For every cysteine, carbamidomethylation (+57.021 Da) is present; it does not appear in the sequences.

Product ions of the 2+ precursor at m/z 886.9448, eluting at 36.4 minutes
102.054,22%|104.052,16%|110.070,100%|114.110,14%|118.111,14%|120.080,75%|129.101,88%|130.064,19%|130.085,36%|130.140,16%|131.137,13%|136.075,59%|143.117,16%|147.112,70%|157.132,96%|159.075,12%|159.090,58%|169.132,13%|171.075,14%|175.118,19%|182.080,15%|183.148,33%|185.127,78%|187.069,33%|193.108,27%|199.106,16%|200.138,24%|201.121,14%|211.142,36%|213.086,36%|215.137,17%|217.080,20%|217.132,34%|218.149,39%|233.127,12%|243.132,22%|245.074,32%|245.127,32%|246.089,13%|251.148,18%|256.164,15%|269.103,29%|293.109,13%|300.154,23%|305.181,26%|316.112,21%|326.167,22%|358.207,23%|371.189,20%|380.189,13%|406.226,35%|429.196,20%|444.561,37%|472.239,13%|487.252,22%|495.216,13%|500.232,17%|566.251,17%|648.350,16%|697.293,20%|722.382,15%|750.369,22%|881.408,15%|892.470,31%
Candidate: ALADELHMPFLETSAK
Conf.: 99%
Mods: none | Formula: C79H125N19O25S | Calculated monoisotopic mass: 1771.8815 Da | Intensity explained: 56% | Backbone bonds with an ion: 11 of 15
Peak labels: 147.112 = y1 +K; 218.149 = y2 +A; 305.181 = y3 +S; 406.226 = y4 +T; 648.350 = y6 +LE; 892.470 = y8 +PF; 185.127 = b2 +AL; 256.164 = b3 +A; 371.189 = b4 +D; 500.232 = b5 +E; 750.369 = b7 +LH; 881.408 = b8 +M; 129.101 = y1-H2O; 130.085 = y1-NH3; 200.138 = y2-H2O; 201.121 = y2-NH3; 157.132 = a2; 472.239 = a5; 722.382 = a7; 300.154 = internal LAD; 316.112 = internal ADE; 358.207 = internal PFL; 380.189 = internal ELH; 429.196 = internal LADE; 487.252 = internal PFLE; 495.216 = internal DELH; 102.054 = Imm-E; 104.052 = Imm-M; 110.070 = Imm-H; 120.080 = Imm-F

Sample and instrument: Species in the dataset: Rattus norvegicus and Clonorchis sinensis. Experimental condition: time: adult stage. Protein digestion was performed with trypsin. The experiment used LTQ Orbitrap Elite as its mass spectrometer.